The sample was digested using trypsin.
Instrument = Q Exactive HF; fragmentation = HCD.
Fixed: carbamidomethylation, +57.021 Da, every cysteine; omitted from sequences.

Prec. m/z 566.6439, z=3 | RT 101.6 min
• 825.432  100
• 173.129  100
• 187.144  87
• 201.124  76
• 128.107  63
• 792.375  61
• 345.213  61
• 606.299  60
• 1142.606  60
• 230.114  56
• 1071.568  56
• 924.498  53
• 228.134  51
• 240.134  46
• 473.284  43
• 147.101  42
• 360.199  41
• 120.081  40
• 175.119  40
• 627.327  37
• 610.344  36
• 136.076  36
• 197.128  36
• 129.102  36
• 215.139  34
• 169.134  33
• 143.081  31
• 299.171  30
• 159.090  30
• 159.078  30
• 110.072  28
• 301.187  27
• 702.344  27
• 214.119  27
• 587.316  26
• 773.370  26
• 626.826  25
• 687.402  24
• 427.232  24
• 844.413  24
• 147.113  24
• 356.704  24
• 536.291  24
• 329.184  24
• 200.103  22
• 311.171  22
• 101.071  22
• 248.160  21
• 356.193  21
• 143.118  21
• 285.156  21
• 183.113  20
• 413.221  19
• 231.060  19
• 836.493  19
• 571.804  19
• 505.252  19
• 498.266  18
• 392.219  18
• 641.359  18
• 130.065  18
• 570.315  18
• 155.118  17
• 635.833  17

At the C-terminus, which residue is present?
R, arginine.

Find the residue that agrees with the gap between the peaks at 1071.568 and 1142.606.
Here the gap is 71.038, a match for alanine (A) with its residue mass of 71.037.

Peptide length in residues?
The peptide has 16 residues.

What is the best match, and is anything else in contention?
VTGAVQAFVSQHLGQR
Probability: 99%

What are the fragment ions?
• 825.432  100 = y7
• 173.129  100 = a2
• 187.144  87 = ?
• 201.124  76 = b2
• 128.107  63 = ?
• 792.375  61 = ?
• 345.213  61 = ?
• 606.299  60 = ?
• 1142.606  60 = y10
• 230.114  56 = internal-TGA
• 1071.568  56 = y9
• 924.498  53 = y8
• 228.134  51 = internal-VQ
• 240.134  46 = b3-H2O
• 473.284  43 = y4
• 147.101  42 = ?
• 360.199  41 = y3
• 120.081  40 = imm(F)
• 175.119  40 = y1
• 627.327  37 = y11-NH3^2
• 610.344  36 = y5
• 136.076  36 = ?
• 197.128  36 = ?
• 129.102  36 = ?
• 215.139  34 = ?
• 169.134  33 = ?
• 143.081  31 = ?
• 299.171  30 = internal-AVQ
• 159.090  30 = ?
• 159.078  30 = internal-TG
• 110.072  28 = imm(H)
• 301.187  27 = a4
• 702.344  27 = ?
• 214.119  27 = ?
• 587.316  26 = ?
• 773.370  26 = ?
• 626.826  25 = y11-H2O^2
• 687.402  24 = ?
• 427.232  24 = ?
• 844.413  24 = ?
• 147.113  24 = ?
• 356.704  24 = ?
• 536.291  24 = y9^2
• 329.184  24 = b4
• 200.103  22 = internal-QA
• 311.171  22 = b4-H2O
• 101.071  22 = imm(Q)
• 248.160  21 = ?
• 356.193  21 = internal-GAVQ
• 143.118  21 = ?
• 285.156  21 = ?
• 183.113  20 = b2-H2O
• 413.221  19 = y7^2
• 231.060  19 = ?
• 836.493  19 = ?
• 571.804  19 = y10^2
• 505.252  19 = ?
• 498.266  18 = ?
• 392.219  18 = ?
• 641.359  18 = ?
• 130.065  18 = ?
• 570.315  18 = ?
• 155.118  17 = ?
• 635.833  17 = y11^2

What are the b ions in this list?
b2 and b4.

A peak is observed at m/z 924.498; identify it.
That peak, m/z 924.498, is y8: the last 8 residues (VSQHLGQR), charge 1+.